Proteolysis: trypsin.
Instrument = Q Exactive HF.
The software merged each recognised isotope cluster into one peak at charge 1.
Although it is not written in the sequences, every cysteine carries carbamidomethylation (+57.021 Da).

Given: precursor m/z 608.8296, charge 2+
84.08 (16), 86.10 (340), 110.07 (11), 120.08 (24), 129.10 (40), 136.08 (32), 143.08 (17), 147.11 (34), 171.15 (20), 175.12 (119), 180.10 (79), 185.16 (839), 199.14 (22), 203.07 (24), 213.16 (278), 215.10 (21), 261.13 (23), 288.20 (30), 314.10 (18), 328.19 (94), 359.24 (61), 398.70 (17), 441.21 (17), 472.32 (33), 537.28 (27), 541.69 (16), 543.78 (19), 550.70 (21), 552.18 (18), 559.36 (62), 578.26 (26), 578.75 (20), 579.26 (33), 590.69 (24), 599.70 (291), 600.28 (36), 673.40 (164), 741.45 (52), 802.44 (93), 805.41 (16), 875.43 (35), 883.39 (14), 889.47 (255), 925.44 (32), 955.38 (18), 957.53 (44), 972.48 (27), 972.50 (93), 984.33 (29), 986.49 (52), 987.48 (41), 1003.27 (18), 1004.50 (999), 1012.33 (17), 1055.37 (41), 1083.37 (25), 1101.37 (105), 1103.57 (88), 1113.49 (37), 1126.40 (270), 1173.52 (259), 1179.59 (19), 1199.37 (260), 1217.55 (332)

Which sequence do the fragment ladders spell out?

Precursor neutral mass is 1215.645 Da (m/z 608.8296, charge state 2+).

Series: y; read from: C-terminus; start: water plus a proton (19.018):
y1 175.12: +156.10 = R
y2 288.20: +113.08 = L/I
y3 359.24: +71.04 = A
y4 472.32: +113.08 = L/I
y5 559.36: +87.04 = S
y6 673.40: +114.04 = N
y7 802.44: +129.04 = E
y8 889.47: +87.03 = S
y9 1004.50: +115.03 = D
y10 1103.57: +99.07 = V
From the end of the y ladder to the whole peptide (MH+): 113.08 = L/I

b ions read from the N-terminal end; the starting point is a proton (1.007):
b2 213.16: +212.15 = a gap consistent with L/I + V
b3 328.19: +115.03 = D

Matched to LVDSENSLAIR, 1215.646 Da calc. The mass differences alone cannot distinguish L from I.

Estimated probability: 0.99
Explained peaks: 86.10 is imm(L/I); 175.12 is y1; 185.16 is a2; 203.07 is DS internal; 213.16 is b2; 215.10 is VD internal; 288.20 is y2; 328.19 is b3; 359.24 is y3; 472.32 is y4; 559.36 is y5; 673.40 is y6; 802.44 is y7; 889.47 is y8; 986.49 is y9-H2O; 987.48 is y9-NH3; 1004.50 is y9; 1103.57 is y10